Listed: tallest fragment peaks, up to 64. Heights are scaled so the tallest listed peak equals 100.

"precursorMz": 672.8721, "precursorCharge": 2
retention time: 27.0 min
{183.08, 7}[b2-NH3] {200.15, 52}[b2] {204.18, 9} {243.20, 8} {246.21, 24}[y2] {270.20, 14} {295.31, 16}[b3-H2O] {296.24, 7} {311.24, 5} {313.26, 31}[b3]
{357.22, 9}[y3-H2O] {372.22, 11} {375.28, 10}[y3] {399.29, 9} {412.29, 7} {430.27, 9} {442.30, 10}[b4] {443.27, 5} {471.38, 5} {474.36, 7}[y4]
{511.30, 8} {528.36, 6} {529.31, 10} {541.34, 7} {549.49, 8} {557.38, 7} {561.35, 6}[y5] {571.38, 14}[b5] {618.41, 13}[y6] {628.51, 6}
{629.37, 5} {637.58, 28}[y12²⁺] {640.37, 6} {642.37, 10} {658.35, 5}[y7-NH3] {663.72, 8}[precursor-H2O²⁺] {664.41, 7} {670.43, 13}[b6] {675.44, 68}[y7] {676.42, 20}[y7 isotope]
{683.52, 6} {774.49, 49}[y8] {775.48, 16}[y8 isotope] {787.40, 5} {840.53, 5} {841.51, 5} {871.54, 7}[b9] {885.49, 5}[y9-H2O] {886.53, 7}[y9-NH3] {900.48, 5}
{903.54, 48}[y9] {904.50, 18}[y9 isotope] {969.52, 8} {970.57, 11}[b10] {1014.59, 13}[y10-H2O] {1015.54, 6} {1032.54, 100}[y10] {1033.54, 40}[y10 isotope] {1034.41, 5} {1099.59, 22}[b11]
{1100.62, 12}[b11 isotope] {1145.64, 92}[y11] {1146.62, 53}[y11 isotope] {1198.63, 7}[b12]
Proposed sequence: AKIEEVGGSVEVK
Confidence: very high
Alternative assignments: none
Monoisotopic mass: 1343.7296 Da; Intensity explained: 80%; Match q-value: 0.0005; Measured neutral mass: 1343.730 Da

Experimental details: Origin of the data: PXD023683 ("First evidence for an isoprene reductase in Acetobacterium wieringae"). Conditions of this sample: organism: enrichment culture (Acetobacterium wieringae and Comamonas sp.); material: cells; medium: H2/bicarbonate minimal medium; treatment: isoprene; time: 10 days. Cleaved with trypsin. Instrument: Orbitrap Fusion Lumos, HCD. Fragment masses are of low resolution, good to about 0.5 m/z.